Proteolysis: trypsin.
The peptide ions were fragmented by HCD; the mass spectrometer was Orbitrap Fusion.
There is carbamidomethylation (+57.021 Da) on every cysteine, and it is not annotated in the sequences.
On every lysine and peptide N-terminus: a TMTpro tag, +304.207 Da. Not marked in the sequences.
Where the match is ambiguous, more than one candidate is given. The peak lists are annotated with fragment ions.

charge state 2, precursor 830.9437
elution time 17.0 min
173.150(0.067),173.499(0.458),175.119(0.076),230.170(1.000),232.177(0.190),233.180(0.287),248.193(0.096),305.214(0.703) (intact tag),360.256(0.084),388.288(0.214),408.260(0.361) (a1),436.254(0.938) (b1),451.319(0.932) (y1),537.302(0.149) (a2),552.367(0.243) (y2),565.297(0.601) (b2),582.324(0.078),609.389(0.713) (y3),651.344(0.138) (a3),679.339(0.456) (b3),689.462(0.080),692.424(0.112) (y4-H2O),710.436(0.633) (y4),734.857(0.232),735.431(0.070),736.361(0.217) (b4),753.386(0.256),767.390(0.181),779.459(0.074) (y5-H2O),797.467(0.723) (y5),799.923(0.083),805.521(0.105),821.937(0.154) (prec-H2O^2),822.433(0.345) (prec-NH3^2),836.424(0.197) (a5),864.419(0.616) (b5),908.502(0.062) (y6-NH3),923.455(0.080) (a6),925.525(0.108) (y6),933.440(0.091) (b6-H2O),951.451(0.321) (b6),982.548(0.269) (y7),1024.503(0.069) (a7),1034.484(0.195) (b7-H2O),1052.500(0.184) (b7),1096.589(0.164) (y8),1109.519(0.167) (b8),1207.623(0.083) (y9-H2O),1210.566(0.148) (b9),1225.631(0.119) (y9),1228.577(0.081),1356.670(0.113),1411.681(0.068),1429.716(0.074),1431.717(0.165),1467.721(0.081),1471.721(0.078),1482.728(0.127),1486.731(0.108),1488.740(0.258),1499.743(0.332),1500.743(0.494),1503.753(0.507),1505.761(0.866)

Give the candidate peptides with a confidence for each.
{"MENGQSTGTK": "99%"}

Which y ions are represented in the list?
y1, y2, y3, y4, y5, y6, y7, y8 and y9.